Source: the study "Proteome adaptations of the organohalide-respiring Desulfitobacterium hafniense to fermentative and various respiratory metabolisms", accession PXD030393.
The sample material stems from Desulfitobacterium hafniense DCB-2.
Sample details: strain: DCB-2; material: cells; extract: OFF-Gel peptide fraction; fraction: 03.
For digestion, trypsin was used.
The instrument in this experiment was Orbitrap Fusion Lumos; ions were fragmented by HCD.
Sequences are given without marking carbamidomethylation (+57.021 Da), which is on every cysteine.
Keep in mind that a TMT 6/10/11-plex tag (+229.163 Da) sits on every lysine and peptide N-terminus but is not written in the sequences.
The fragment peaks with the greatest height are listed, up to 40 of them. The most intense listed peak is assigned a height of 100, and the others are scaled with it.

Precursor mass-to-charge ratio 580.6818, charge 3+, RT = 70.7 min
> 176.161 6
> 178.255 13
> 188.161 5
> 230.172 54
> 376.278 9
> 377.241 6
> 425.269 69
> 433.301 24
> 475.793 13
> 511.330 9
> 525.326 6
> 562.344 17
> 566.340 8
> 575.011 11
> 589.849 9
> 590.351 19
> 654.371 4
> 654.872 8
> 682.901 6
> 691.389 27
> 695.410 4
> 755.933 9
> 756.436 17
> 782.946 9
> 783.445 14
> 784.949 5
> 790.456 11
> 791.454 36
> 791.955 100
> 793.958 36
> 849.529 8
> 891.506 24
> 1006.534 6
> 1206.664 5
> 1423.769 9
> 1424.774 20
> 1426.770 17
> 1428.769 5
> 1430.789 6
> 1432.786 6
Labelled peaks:
mz,ion
230.172,intact tag
376.278,y1
377.241,b1
425.269,b3(2+)
433.301,y2
475.793,b4(2+)
525.326,b5(2+)
562.344,y3
575.011,precursor-NH3(3+)
589.849,b6(2+)
654.371,b7(2+)
691.389,y4
790.456,y5
849.529,b3
891.506,y6
1006.534,y7
Suggested sequence: FKDTVEEGK
Est. probability: 99%
Theoretical neutral mass: 1739.0074 Da | Explained intensity: 44% | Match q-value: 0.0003 | Protein's organism: Desulfitobacterium hafniense | Residues whose order the peaks leave open: none